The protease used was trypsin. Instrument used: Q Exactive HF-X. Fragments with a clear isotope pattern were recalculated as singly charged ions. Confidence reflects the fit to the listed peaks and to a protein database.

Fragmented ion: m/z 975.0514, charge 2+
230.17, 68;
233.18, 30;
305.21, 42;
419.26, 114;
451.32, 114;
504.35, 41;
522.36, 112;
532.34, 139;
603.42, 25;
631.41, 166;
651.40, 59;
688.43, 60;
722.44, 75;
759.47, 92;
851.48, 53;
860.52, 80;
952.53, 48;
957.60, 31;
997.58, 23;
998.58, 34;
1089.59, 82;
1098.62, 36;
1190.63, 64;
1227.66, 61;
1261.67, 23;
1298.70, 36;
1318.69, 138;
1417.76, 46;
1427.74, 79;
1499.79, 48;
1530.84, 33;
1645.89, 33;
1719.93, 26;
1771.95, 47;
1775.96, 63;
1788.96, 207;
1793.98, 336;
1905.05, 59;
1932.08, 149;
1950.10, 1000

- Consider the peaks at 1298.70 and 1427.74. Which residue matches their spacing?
  The gap comes to 129.04. The residue that fits is glutamate (E), residue mass 129.04.

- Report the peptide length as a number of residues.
  A total of 13 residues.

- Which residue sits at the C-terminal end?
  K (lysine).

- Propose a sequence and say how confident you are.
  (+304.21)-NLVGATHTEAEAK(+304.21)
Match confidence: 0.99

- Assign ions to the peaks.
  y1 451.32 | y2 522.36 | y3 651.40 | y4 722.44 | y5 851.48 | y6 952.53 | y7 1089.59 | y8 1190.63 | y9 1261.67 | y10 1318.69 | y11 1417.76 | y12 1530.84 | b1 419.26 | b2 532.34 | b3 631.41 | b4 688.43 | b5 759.47 | b6 860.52 | b7 997.58 | b8 1098.62 | b9 1227.66 | b10 1298.70 | b11 1427.74 | a2 504.35 | a3 603.42 | whole tag 305.21

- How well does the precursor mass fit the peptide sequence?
  The m/z should be 975.0510 in theory, so the error is +0.4 ppm.

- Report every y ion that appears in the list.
  y1, y2, y3, y4, y5, y6, y7, y8, y9, y10, y11 and y12.

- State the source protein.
  Cytochrome c1, heme protein, mitochondrial (LOC103063702, A0A9F5JCQ7), residues 200 to 212.

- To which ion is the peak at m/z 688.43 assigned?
  The ion observed at m/z 688.43 is b4. It represents the first 4 residues (NLVG), charge 1+.